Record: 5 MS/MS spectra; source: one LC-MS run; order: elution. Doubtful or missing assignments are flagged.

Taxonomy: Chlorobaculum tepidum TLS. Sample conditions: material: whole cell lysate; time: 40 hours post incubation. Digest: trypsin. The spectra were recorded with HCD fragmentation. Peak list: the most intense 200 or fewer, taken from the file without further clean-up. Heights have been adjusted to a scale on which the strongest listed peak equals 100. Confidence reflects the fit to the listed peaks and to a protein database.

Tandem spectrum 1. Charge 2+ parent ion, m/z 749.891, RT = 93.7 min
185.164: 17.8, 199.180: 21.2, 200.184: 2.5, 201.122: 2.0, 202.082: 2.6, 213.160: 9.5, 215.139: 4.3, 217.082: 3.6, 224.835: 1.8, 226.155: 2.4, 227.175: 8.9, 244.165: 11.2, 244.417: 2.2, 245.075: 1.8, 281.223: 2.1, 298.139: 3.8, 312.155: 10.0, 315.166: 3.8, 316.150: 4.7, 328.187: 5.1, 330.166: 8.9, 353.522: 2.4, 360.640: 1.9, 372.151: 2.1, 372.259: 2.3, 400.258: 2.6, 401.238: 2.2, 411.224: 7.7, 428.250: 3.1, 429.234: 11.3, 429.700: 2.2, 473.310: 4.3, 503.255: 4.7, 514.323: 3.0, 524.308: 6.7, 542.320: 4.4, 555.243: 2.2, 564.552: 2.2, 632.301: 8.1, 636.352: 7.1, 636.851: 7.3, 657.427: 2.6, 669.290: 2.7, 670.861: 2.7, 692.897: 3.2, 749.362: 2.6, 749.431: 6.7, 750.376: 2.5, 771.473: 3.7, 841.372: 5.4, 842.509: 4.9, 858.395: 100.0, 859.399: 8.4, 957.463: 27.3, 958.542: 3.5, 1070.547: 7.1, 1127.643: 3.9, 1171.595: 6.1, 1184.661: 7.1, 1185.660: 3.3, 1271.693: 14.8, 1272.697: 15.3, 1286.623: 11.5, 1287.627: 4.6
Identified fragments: [(503.255, "y4"), (632.301, "y5"), (858.395, "y7"), (429.700, "y7²⁺"), (957.463, "y8"), (1070.547, "y9"), (1171.595, "y10"), (1286.623, "y11"), (213.160, "b2"), (328.187, "b3"), (429.234, "b4"), (542.320, "b5"), (841.372, "y7-NH3"), (411.224, "b4-H2O"), (524.308, "b5-H2O"), (185.164, "a2"), (401.238, "a4"), (514.323, "a5"), (215.139, "internal TL"), (217.082, "internal DT"), (298.139, "internal VDT-H2O"), (312.155, "internal DTL-H2O"), (316.150, "internal VDT"), (330.166, "internal DTL"), (555.243, "internal PEEQA"), (859.399, "y7+i"), (1287.627, "y11+i")]
Matches:
#1 LVDTLVPEEQAER (prob. 0.99)
Chemical formula: C64H107N17O24; Bonds covered: 7 of 12

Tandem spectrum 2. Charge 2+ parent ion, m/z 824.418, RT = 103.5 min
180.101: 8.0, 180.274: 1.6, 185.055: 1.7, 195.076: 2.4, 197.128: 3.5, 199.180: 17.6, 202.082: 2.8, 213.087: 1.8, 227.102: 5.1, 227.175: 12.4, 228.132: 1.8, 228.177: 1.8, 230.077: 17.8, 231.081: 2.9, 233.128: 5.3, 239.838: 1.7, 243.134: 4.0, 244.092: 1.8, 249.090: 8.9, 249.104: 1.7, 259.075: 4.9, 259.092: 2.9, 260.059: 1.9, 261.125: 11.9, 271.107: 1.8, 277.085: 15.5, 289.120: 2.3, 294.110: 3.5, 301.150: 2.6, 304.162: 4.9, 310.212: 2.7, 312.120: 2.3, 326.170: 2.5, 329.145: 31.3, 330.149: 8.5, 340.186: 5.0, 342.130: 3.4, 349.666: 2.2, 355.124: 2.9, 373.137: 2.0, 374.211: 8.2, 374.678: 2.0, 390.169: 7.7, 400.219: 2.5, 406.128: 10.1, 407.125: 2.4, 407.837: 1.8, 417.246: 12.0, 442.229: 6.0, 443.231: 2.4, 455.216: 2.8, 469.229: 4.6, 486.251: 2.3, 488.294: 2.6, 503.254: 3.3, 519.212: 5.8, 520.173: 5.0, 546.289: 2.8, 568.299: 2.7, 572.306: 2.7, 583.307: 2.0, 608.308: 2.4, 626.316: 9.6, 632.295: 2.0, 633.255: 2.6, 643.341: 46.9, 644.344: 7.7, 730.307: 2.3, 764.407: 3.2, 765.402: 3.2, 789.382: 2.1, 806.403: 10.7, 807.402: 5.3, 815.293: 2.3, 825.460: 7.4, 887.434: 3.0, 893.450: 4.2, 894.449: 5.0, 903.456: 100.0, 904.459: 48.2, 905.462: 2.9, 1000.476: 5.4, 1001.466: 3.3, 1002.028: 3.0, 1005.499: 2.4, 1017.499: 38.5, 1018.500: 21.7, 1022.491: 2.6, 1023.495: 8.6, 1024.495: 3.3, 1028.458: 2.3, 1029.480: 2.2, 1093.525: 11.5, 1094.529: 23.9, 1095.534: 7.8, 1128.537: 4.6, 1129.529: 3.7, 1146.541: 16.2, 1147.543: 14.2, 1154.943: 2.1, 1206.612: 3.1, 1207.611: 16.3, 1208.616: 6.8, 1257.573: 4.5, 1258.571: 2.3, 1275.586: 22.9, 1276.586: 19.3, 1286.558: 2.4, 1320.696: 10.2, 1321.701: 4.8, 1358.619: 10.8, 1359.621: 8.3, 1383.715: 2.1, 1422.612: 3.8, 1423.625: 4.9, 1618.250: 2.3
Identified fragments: [(488.294, "y4"), (764.407, "y6"), (893.450, "y7"), (1022.491, "y8"), (1093.525, "y9"), (1206.612, "y10"), (230.077, "b2"), (329.145, "b3"), (442.229, "b4"), (312.120, "b3-NH3"), (202.082, "a2"), (301.150, "a3"), (231.081, "b2+i"), (330.149, "b3+i"), (443.231, "b4+i")]
Matches:
#1 NDVLIAEEFEQGKR (prob. 0.90)
Chemical formula: C71H114N20O25; Bonds covered: 8 of 13
Probably mixed in: ILM[+15.9949]EENPYPELER (2+, m/z 824.90): b2 227.175, y2 304.162, b3 374.211, y3 417.246, b4 503.254, y4 546.289, b5 632.295, y5 643.341, y6 806.403, y7 903.456, y8 1017.499, y9 1146.541, y10 1275.586, y11 1422.612

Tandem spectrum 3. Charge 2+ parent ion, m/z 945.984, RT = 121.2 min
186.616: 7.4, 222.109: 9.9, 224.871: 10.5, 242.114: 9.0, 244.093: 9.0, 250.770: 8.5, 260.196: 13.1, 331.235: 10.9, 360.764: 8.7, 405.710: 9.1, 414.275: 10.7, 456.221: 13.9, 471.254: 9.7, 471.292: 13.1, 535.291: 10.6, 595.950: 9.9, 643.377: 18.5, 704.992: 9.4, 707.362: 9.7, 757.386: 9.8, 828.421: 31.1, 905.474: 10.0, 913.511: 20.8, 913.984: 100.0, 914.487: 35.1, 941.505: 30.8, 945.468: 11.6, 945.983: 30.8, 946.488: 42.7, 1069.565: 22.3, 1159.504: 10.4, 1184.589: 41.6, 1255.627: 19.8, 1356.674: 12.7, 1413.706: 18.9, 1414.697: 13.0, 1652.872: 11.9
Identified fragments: [(260.196, "y2"), (331.235, "y3"), (535.291, "y5"), (456.221, "b4"), (757.386, "b7"), (828.421, "b8"), (941.505, "b9"), (471.254, "b9²⁺"), (1069.565, "b10"), (1184.589, "b11"), (1255.627, "b12"), (1356.674, "b13"), (1413.706, "b14"), (471.292, "y5-CH4SO"), (643.377, "y7-CH4SO"), (913.511, "a9"), (913.984, "precursor-CH4SO²⁺"), (945.983, "precursor²⁺"), (244.093, "internal QD"), (914.487, "precursor-CH4SO²⁺+i"), (946.488, "precursor²⁺+i")]
Matches:
#1 RPSDVTTAIQDATGM[+15.9949]ALK (prob. 0.99)
Chemical formula: C78H135N23O29S; Bonds covered: 11 of 17

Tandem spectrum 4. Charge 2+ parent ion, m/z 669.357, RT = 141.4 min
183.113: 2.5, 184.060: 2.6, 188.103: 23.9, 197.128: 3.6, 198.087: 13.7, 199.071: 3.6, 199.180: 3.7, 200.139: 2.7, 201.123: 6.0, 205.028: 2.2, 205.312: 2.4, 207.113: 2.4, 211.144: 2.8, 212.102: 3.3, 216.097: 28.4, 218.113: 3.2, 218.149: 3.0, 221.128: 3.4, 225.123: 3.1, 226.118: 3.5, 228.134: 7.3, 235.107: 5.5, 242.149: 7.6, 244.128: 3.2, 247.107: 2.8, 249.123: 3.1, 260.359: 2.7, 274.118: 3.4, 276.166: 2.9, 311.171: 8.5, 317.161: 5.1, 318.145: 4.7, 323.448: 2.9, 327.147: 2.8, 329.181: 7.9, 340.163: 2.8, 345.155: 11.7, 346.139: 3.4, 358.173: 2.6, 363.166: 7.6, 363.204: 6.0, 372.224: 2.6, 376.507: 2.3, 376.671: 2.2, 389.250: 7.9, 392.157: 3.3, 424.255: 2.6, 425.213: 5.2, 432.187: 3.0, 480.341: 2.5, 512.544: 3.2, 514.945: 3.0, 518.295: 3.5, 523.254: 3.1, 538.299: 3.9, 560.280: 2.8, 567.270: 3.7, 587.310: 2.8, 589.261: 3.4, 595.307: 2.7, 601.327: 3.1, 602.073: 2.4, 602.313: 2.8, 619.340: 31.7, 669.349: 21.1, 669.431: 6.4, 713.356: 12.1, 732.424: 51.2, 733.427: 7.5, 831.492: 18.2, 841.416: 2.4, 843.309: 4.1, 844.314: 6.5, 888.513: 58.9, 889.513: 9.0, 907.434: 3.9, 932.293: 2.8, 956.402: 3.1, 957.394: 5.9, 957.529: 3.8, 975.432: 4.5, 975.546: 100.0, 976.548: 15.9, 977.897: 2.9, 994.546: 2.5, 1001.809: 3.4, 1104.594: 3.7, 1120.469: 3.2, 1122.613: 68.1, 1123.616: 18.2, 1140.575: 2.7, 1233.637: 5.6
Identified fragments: [(276.166, "y2"), (389.250, "y3"), (518.295, "y4"), (619.340, "y5"), (732.424, "y6"), (831.492, "y7"), (888.513, "y8"), (975.546, "y9"), (1122.613, "y10"), (216.097, "b2"), (363.166, "b3"), (372.224, "y3-NH3"), (601.327, "y5-H2O"), (602.313, "y5-NH3"), (957.529, "y9-H2O"), (1104.594, "y10-H2O"), (198.087, "b2-H2O"), (199.071, "b2-NH3"), (345.155, "b3-H2O"), (346.139, "b3-NH3"), (432.187, "b4-H2O"), (589.261, "b6-NH3"), (188.103, "a2"), (207.113, "internal FS-CO"), (221.128, "internal TF-CO"), (226.118, "internal SGV-H2O"), (235.107, "internal FS"), (244.128, "internal SGV"), (249.123, "internal TF"), (733.427, "y6+i"), (889.513, "y8+i"), (976.548, "y9+i"), (1123.616, "y10+i")]
Matches:
#1 NTFSGVITELTR (prob. 0.99)
Chemical formula: C58H96N16O20; Bonds covered: 9 of 11

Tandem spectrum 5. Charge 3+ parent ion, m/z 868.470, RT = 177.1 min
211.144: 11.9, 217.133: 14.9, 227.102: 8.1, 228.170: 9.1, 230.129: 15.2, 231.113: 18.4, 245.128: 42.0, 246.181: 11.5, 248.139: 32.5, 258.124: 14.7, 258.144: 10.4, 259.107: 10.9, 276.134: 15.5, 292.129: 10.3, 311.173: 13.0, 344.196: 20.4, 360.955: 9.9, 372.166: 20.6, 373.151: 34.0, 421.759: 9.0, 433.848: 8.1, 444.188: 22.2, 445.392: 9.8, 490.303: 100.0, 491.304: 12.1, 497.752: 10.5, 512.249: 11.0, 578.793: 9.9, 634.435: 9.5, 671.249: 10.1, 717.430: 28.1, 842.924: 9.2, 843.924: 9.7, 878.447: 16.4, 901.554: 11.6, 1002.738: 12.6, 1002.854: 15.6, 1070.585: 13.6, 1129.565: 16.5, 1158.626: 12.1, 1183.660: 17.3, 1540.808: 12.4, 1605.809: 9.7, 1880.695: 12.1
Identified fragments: [(246.181, "y2"), (490.303, "y4"), (717.430, "y7"), (901.554, "y9"), (276.134, "b2"), (228.170, "y2-H2O"), (258.124, "b2-H2O"), (259.107, "b2-NH3"), (372.166, "b3-H2O"), (373.151, "b3-NH3"), (444.188, "b4-NH3"), (1070.585, "b9-NH3"), (1183.660, "b10-NH3"), (842.924, "b15-H2O²⁺"), (878.447, "b16-H2O²⁺"), (248.139, "a2"), (211.144, "internal PL"), (217.133, "internal PF-CO"), (245.128, "internal PF"), (344.196, "internal VPF"), (491.304, "y4+i")]
Matches:
#1 QFNAIFRPLITDNGDALAGVPFVK (prob. 0.60)